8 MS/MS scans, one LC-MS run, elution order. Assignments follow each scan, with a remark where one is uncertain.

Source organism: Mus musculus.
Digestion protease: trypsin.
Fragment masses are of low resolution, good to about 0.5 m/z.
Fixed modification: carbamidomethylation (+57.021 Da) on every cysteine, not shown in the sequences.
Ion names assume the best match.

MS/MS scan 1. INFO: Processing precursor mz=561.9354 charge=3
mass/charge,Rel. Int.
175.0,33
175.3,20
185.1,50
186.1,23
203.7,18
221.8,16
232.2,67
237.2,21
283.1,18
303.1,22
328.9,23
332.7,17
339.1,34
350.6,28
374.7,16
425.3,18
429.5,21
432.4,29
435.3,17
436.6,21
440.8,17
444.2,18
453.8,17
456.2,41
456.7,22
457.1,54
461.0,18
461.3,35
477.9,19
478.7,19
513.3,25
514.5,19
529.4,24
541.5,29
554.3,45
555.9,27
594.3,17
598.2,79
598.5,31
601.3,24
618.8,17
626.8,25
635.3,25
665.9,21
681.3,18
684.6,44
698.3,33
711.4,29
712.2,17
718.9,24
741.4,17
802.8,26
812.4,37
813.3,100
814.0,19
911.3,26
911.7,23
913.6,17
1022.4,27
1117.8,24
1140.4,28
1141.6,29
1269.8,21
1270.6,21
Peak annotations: 175.0 y1 +R, 232.2 y2 +G, 461.3 y4 +NN(deam), 598.2 y5 +H, 711.4 y6 +L, 812.4 y7 +T, 911.3 y8 +V, 456.2 y8++, 1140.4 y10 +TQ, 1269.8 y11 +E, 635.3 y11++, 741.4 y13++ +DP, 436.6 b8++, 444.2 y4-NH3, 185.1 b2-H2O
Rank 1: TTDPETQVTLHNN(deam)GR (0.95)
PTMs: deamidation on N13
Bond coverage: 10 of 14
Order taken from the database: D3-P4, T6-Q7, N12-N13

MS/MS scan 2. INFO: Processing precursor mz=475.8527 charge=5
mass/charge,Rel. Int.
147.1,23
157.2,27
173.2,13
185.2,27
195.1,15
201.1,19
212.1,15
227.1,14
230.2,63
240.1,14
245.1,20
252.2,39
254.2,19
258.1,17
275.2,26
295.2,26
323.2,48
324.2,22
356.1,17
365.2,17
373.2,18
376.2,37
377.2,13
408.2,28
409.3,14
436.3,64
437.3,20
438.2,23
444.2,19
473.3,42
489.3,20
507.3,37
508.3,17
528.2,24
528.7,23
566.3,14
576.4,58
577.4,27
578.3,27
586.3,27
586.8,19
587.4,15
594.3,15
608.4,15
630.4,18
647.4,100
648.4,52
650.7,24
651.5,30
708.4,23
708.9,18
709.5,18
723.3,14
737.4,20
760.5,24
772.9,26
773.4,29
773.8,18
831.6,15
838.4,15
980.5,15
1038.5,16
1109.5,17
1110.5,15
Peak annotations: 147.1 y1 +K, 275.2 y2 +K, 376.2 y3 +T, 489.3 y4 +I, 576.4 y5 +S, 647.4 y6 +A, 760.5 y7 +I, 831.6 y8 +A, 323.2 b4, 436.3 b5 +I, 507.3 b6 +A, 254.2 b6++, 578.3 b7 +A, 473.3 b10++ +PRN, 586.3 b12++ +PE, 708.4 b14++ +EN(deam), 630.4 y6-NH3, 295.2 a4, 408.2 a5, 772.9 b15++ or y14++, 377.2 y3 13C, 437.3 b5 13C, 577.4 y5 13C, 648.4 y6 13C
Rank 1: AGGHIAAPRNPEEN(deam)EAIASITKK (0.65); AGGHIAAPRN(deam)PEENEAIASITKK (0.30)
Localization is not certain.

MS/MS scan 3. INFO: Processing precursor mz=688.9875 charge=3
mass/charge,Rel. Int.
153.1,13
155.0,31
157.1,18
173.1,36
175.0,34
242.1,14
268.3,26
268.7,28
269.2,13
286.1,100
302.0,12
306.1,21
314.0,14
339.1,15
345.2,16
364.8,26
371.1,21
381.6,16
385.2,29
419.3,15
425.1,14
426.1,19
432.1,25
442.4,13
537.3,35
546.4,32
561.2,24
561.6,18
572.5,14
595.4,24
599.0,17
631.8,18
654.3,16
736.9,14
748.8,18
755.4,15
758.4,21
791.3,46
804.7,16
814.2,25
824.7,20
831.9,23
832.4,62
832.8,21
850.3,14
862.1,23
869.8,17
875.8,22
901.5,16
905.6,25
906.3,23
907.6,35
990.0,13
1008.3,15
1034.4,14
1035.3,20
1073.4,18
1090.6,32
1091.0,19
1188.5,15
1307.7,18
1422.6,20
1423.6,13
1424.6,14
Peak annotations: 175.0 y1 +R, 432.1 y3 +WA, 561.2 y4 +E, 791.3 y6 +TE, 906.3 y7 +N(deam), 1034.4 y8 +K, 546.4 y9++ +G, 1307.7 y11 +TD, 654.3 y11++, 832.4 y14++ +LQN, 758.4 b7, 157.1 y1-H2O, 1073.4 y9-H2O, 537.3 y9-H2O++, 286.1 b3-H2O, 385.2 b4-H2O, 901.5 b16-H2O++
Rank 1: DSTVLQNTDGKN(deam)TEEWAR (0.95)
PTMs: deamidation on N12
Bond coverage: 9 of 17
Order taken from the database: D1-V4, L5-N7, T8-D9, T13-E14, W16-A17

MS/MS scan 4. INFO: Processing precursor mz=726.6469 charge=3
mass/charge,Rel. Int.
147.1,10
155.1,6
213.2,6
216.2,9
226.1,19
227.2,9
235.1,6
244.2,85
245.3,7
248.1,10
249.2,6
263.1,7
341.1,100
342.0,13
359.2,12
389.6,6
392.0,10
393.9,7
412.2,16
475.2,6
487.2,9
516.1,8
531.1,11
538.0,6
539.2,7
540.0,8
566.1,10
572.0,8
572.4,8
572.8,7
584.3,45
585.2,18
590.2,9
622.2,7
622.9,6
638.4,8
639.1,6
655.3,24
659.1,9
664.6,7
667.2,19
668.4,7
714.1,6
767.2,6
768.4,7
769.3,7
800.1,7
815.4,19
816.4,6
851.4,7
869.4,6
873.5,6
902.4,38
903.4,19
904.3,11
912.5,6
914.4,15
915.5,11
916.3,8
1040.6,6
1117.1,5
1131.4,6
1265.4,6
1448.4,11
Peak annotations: 147.1 y1 +K, 244.2 y2 +P, 359.2 y3 +D, 487.2 y5 +GA, 584.3 y6 +P, 655.3 y7 +A, 815.4 y8 +C, 902.4 y9 +S, 516.1 y10++ +Q, 248.1 b2 +SC, 767.2 b6, 914.4 b7 +F, 531.1 b8++ +F, 226.1 y2-H2O, 341.1 y3-H2O, 412.2 y4-H2O, 1131.4 b9-NH3, 585.2 y6 13C, 816.4 y8 13C, 903.4 y9 13C
Rank 1: SCKFN(deam)EFFSQSCAPGADPK (0.95)
PTMs: deamidation on N5
Bond coverage: 13 of 18
Order taken from the database: S1-C2, K3-E6, G15-A16

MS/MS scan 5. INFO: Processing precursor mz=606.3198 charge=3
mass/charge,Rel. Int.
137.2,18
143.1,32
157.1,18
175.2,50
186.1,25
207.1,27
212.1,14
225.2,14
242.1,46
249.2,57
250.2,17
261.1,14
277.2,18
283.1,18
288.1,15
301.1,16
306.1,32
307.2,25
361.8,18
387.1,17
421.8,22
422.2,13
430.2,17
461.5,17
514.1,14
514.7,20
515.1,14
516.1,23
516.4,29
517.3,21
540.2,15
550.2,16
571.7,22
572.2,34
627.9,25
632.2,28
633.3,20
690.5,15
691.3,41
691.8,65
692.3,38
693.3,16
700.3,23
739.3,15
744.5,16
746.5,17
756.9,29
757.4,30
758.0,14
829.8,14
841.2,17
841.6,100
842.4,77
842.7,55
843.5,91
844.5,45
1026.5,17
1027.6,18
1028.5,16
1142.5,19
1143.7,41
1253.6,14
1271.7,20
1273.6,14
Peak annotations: 175.2 y1 +R, 516.4 y4 +EVL, 744.5 y6 +LD, 841.6 y7 +P, 1026.5 y9 +GK, 514.1 y9++, 571.7 y10++ +N(deam), 700.3 y12++ +QE, 143.1 b2 +AA, 306.1 b3 +Y, 157.1 y1-H2O, 288.1 y2 or b3-H2O
Rank 1: AAYLQEN(deam)GKPLDEVLR (0.85)
PTMs: deamidation on N7
Bond coverage: 9 of 15
Order taken from the database: Q5-E6, G8-K9, L11-D12, E13-L15

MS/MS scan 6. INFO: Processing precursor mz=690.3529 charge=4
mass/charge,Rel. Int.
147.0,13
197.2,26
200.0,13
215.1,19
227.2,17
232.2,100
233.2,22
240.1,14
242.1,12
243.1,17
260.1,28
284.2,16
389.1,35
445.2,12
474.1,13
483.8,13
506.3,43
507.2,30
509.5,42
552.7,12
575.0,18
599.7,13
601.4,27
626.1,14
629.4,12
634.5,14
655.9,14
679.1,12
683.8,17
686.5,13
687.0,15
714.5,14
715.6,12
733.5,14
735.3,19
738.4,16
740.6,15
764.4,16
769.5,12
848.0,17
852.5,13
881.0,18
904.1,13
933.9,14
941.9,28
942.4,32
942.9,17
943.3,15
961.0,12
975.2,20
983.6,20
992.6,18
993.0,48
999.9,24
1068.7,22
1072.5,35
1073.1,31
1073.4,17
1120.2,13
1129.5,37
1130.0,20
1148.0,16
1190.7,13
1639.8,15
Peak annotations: 147.0 y1 +K, 506.3 y4 +PVY, 634.5 y5 +K, 733.5 y6 +V, 1190.7 y11, 942.4 y17++, 992.6 y18++ +T, 1072.5 y19++ +C, 1129.5 y20++ +L, 260.1 b2 +CV, 389.1 b3 +E, 983.6 y18-H2O++, 1120.2 y20-H2O++, 242.1 b2-H2O, 232.2 a2, 474.1 a4
Rank 1: CVEILCTPPRVENGDGIN(deam)VKPVYK (0.50); CVEILCTPPRVEN(deam)GDGINVKPVYK (0.40)
Localization is not certain.

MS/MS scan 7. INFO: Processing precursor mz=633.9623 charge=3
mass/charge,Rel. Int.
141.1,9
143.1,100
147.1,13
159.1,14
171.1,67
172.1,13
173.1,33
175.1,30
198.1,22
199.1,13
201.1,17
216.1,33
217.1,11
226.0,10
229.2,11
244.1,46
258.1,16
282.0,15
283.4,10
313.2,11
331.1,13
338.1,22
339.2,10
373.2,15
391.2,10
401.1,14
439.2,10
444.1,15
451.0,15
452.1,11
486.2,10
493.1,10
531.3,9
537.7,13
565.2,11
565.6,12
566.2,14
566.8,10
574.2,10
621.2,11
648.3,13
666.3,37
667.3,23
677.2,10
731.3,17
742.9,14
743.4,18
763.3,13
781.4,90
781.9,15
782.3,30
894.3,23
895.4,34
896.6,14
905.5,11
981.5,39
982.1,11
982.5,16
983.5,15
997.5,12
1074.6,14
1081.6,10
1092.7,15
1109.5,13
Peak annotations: 175.1 y1 +R, 338.1 y2 +Y, 565.2 y4 +NL, 666.3 y5 +T, 781.4 y6 +D, 391.2 y6++, 894.3 y7 +L, 981.5 y8 +S, 1109.5 y9 +Q, 171.1 b2 +AV, 401.1 b4 +DD, 781.9 b14++, 648.3 y5-H2O, 143.1 a2, 258.1 a3
Rank 1: AVDDFN(deam)QQSLDTNLYR (0.65); AVDDFNQ(deam)QSLDTNLYR (0.20)
Localization is not certain.

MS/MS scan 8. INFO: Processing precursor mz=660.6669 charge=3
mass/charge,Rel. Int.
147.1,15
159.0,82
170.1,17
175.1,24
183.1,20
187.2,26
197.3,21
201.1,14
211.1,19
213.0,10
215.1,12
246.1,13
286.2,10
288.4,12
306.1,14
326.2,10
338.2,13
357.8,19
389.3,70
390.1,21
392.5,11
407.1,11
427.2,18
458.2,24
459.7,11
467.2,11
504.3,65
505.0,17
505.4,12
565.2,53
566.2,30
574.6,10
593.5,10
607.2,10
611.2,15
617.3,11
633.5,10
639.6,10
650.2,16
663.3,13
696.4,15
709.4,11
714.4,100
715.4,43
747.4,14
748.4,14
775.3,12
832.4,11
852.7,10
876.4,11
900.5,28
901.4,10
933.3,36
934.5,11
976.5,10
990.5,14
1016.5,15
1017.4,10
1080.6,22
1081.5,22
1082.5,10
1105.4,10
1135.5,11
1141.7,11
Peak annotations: 175.1 y1 +R, 389.3 y3 +TL, 504.3 y4 +N(deam), 617.3 y5 +I, 714.4 y6 +P, 357.8 y6++, 900.5 y7 +W, 565.2 b4, 775.3 b6 +PL, 876.4 b7 +T, 933.3 b8 +G, 467.2 b8++, 1080.6 b9 +M(ox), 696.4 y6-H2O, 286.2 b2-H2O, 159.0 imm(W), 390.1 y3 13C, 715.4 y6 13C, 901.4 y7 13C, 934.5 b8 13C
Rank 1: RFTCPLTGM(ox)WPIN(deam)TLR (0.98)
PTMs: oxidation on M9 and deamidation on N13
Bond coverage: 10 of 15
Order taken from the database: R1-C4, P5-L6, T14-L15